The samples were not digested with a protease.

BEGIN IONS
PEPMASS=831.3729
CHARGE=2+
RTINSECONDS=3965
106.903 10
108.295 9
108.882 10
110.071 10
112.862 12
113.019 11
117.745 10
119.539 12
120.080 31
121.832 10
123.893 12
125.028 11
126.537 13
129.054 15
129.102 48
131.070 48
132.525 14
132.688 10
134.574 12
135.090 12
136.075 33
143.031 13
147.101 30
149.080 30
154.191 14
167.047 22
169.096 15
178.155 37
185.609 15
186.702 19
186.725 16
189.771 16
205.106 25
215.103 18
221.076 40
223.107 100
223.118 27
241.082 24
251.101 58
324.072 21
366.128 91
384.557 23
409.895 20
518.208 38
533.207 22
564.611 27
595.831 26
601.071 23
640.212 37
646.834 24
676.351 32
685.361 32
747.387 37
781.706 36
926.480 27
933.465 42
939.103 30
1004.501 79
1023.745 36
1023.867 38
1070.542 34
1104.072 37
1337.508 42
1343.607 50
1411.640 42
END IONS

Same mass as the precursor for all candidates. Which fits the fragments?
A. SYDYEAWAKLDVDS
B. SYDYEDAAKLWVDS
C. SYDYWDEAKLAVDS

The peptide is SYDYEAWAKLDVDS (A). Ion types: b and y; matched: 8 for A, 5 for B and 4 for C.

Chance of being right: 0.99
Annotation: 221.076 is y2+, 676.351 is y6+, 747.387 is y7+, 933.465 is y8+, 1004.501 is y9+, 1411.640 is y12+, 251.101 is b2+, 366.128 is b3+, 223.107 is a2+, 136.075 is Imm-Y